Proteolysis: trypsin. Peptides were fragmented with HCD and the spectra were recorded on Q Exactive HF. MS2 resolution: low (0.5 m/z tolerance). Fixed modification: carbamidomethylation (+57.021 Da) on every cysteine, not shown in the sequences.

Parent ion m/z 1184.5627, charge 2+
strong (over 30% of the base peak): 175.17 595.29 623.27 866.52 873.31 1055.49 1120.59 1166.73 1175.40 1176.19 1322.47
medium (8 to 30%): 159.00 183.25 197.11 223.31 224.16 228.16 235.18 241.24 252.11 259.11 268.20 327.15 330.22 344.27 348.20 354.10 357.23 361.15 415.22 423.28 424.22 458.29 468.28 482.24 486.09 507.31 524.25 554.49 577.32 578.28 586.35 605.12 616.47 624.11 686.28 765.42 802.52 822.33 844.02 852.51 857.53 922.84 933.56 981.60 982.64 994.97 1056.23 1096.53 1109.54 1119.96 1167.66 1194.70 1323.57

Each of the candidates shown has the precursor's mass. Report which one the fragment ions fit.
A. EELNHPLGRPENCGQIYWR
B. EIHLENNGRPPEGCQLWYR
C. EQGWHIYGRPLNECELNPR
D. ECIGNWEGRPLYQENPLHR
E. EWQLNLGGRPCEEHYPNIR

EELNHPLGRPENCGQIYWR, listed as A.

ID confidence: 99%
Labelled peaks: 175.17 is y1; 361.15 is y2; 524.25 is y3; 765.42 is y5; 822.33 is y6; 1096.53 is y8; 1322.47 is y10; 1055.49 is y17++; 259.11 is b2; 486.09 is b4; 623.27 is b5; 802.52 is b14++; 866.52 is b15++; 354.10 is b3-H2O; 468.28 is b4-H2O; 344.27 is a3; 458.29 is a4; 595.29 is a5; 873.31 is b8-NH3 or y14++; 1175.40 is p-H2O++; 159.00 is W immonium; 624.11 is b5 13C; 1323.57 is y10 13C